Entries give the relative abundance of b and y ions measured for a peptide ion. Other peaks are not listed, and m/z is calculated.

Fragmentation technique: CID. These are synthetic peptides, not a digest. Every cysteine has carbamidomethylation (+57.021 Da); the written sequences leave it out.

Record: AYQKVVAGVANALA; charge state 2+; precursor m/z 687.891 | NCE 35
203.139 1 y2
235.108 2 b2
274.176 2 y3
363.166 2 b3
388.219 4 y4
459.256 33 y5
491.261 4 b4
494.285 1 b10²⁺
551.306 6 b11²⁺
558.325 5 y6
570.840 7 y12²⁺
586.825 67 b12²⁺
590.330 11 b5
615.346 28 y7
643.367 88 b13²⁺
652.372 4 y13²⁺
760.435 38 b7
785.452 8 y9
817.457 7 b8
884.520 2 y10
916.525 100 b9
987.562 19 b10
1012.615 3 y11
1101.605 4 b11
1172.642 12 b12

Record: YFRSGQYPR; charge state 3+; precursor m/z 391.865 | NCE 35
136.589 15 y2²⁺
175.119 4 y1
218.121 2 y3²⁺
234.124 1 b3²⁺
272.172 22 y2
277.640 1 b4²⁺
282.150 1 y4²⁺
306.150 2 b5²⁺
311.139 5 b2
354.177 1 y6²⁺
370.180 8 b6²⁺
432.228 76 y7²⁺
435.235 27 y3
451.711 3 b7²⁺
467.240 2 b3
505.762 100 y8²⁺
563.294 2 y4
611.294 3 b5
739.352 5 b6

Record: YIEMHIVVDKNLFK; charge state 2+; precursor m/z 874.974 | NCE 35
277.155 8 b2
294.181 10 y2
406.197 13 b3
407.265 9 y3
432.253 2 y7²⁺
443.728 1 b7²⁺
481.787 2 y8²⁺
493.262 3 b8²⁺
521.308 19 y4
537.238 5 b4
538.329 3 y9²⁺
550.776 12 b9²⁺
606.859 18 y10²⁺
614.823 2 b10²⁺
649.403 73 y5
671.845 6 b11²⁺
672.379 44 y11²⁺
674.297 48 b5
728.387 11 b12²⁺
736.900 42 y12²⁺
764.430 31 y6
787.381 94 b6
793.442 14 y13²⁺
801.921 30 b13²⁺
863.499 45 y7
886.449 33 b7
962.567 100 y8
985.518 42 b8
1075.651 61 y9
1100.544 64 b9
1212.710 42 y10
1228.639 8 b10
1342.682 3 b11
1343.750 8 y11
1455.766 23 b12
1472.793 7 y12
1602.835 8 b13

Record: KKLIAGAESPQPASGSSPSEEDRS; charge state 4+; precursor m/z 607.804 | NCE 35
262.151 2 y2
318.135 2 y5²⁺
377.178 10 y3
406.255 3 b8²⁺
407.571 2 b12³⁺
410.178 83 y7²⁺
431.250 3 b13³⁺
449.771 8 b9²⁺
453.694 4 y8²⁺
460.261 2 b14³⁺
479.268 2 b15³⁺
506.221 26 y4
508.279 2 b16³⁺
525.720 9 y10²⁺
537.290 6 b17³⁺
554.402 3 b5
562.327 44 b11²⁺
569.641 8 b18³⁺
598.651 66 b19³⁺
635.263 16 y5
641.665 13 b20³⁺
646.372 4 b13²⁺
653.281 2 y13²⁺
684.680 22 b21³⁺
689.888 4 b14²⁺
717.311 1 y14²⁺
718.399 6 b15²⁺
722.295 12 y6
723.022 7 b22³⁺
761.915 26 b16²⁺
765.837 1 y15²⁺
775.056 31 b23³⁺
805.431 100 b17²⁺
809.353 2 y16²⁺
811.504 3 b8
819.348 13 y7
853.957 6 b18²⁺
897.473 12 b19²⁺
898.536 9 b9
961.995 2 b20²⁺
1123.647 2 b11

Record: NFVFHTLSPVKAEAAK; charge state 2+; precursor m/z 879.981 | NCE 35
262.119 5 b2
289.187 7 y3
361.187 28 b3
418.230 7 y4
489.267 14 y5
507.303 2 y10²⁺
508.255 7 b4
522.269 5 b9²⁺
557.827 5 y11²⁺
571.803 5 b10²⁺
617.362 58 y6
626.356 30 y12²⁺
635.851 7 b11²⁺
645.314 35 b5
671.369 7 b12²⁺
699.891 63 y13²⁺
716.430 7 y7
735.891 21 b13²⁺
746.362 47 b6
749.425 44 y14²⁺
771.409 23 b14²⁺
806.928 58 b15²⁺
813.483 77 y8
822.959 21 y15²⁺
859.446 37 b7
900.515 86 y9
946.478 51 b8
1013.599 81 y10
1043.531 2 b9
1114.647 100 y11
1142.599 33 b10
1251.706 70 y12
1270.694 16 b11
1341.731 5 b12
1398.774 47 y13
1470.774 23 b13
1497.842 7 y14
1541.811 12 b14
1612.848 9 b15

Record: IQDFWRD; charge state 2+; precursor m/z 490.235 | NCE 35
242.150 25 b2
290.146 7 y2
357.177 17 b3
423.716 27 b6²⁺
433.693 13 y6²⁺
476.225 14 y3
504.245 2 b4
623.294 14 y4
690.325 3 b5
738.321 100 y5
846.426 2 b6
866.379 7 y6

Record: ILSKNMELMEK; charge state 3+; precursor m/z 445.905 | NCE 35
227.175 7 b2
407.196 2 y3
408.718 2 b7²⁺
520.280 4 y4
555.270 100 y9²⁺
611.812 25 y10²⁺
649.323 1 y5

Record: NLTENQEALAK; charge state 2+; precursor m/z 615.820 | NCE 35
218.150 6 y2
228.134 18 b2
329.182 6 b3
331.234 6 y3
402.271 6 y4
458.225 3 b4
502.256 21 y9²⁺
531.314 7 y5
558.798 9 y10²⁺
572.267 2 b5
659.372 5 y6
700.326 2 b6
773.415 22 y7
829.369 3 b7
900.406 3 b8
902.458 32 y8
1003.505 100 y9
1013.490 5 b9
1084.527 5 b10

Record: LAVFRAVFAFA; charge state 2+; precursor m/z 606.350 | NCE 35
185.128 1 b2
237.123 20 y2
284.197 2 b3
308.160 6 y3
329.705 19 b6²⁺
391.221 1 y7²⁺
431.265 3 b4
452.774 4 b8²⁺
455.229 36 y4
464.756 5 y8²⁺
488.292 30 b9²⁺
514.290 14 y9²⁺
549.808 43 y10²⁺
554.297 100 y5
561.827 93 b10²⁺
587.366 23 b5
625.334 3 y6
658.404 2 b6
757.472 52 b7
781.436 7 y7
904.540 24 b8
928.504 7 y8
975.577 50 b9
1027.572 5 y9
1098.609 8 y10

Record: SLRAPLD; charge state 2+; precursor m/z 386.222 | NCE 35
134.045 32 y1
201.123 8 b2
247.129 2 y2
263.161 12 b5²⁺
319.703 93 b6²⁺
344.182 9 y3
357.224 7 b3
415.219 6 y4
428.262 12 b4
525.314 5 b5
571.320 29 y5
638.398 100 b6

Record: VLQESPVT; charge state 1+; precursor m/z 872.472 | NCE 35
316.187 15 y3
341.218 4 b3
403.219 15 y4
470.261 7 b4
532.261 5 y5
557.293 80 b5
654.346 11 b6
660.320 15 y6
753.414 100 b7
773.404 2 y7